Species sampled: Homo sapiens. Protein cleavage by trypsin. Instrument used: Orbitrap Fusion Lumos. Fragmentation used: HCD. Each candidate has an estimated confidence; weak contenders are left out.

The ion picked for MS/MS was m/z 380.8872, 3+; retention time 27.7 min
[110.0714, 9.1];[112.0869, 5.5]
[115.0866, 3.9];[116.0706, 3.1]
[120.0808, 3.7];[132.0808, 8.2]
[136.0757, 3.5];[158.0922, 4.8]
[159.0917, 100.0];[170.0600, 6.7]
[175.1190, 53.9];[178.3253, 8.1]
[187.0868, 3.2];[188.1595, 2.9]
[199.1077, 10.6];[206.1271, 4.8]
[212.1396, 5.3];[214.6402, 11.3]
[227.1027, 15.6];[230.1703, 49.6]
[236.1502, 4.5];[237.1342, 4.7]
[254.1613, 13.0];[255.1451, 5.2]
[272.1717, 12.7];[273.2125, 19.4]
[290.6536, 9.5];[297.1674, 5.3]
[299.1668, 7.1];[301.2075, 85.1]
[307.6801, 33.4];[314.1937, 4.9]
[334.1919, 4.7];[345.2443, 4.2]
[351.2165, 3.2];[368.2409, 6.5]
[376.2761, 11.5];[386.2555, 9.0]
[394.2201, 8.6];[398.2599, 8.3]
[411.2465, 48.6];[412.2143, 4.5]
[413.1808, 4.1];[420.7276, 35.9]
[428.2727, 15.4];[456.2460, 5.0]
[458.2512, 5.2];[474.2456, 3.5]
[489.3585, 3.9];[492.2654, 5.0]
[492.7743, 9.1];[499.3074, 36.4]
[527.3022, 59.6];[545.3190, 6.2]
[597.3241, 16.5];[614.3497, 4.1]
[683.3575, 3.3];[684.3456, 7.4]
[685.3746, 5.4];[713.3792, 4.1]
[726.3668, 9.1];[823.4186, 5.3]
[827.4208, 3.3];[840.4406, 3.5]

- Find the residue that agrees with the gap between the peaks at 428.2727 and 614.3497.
  Delta = 186.0770; match: tryptophan (W) (residue mass 186.0793).

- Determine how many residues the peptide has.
  7 residues in total.

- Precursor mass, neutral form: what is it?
  Computed: 1139.640 Da. Method: (m/z − 1.00728) × 3.

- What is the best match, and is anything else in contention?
  1) [TMT6plex]-APEWPRR | 0.99

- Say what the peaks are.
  {"175.12": "y1", "428.27": "y3", "214.64": "y3 2+", "614.35": "y4", "307.68": "y4 2+", "840.44": "y6", "420.73": "y6 2+", "301.21": "b1", "398.26": "b2", "527.30": "b3", "713.38": "b4", "158.09": "y1-NH3", "314.19": "y2-NH3", "411.25": "y3-NH3", "206.13": "y3-NH3 2+", "597.32": "y4-NH3", "299.17": "y4-NH3 2+", "726.37": "y5-NH3", "823.42": "y6-NH3", "412.21": "y6-NH3 2+", "273.21": "a1", "499.31": "a3", "199.11": "int PE-CO", "227.10": "int PE", "254.16": "int PR", "413.18": "int PEW", "112.09": "immonium R-NH3", "159.09": "immonium W", "230.17": "whole tag"}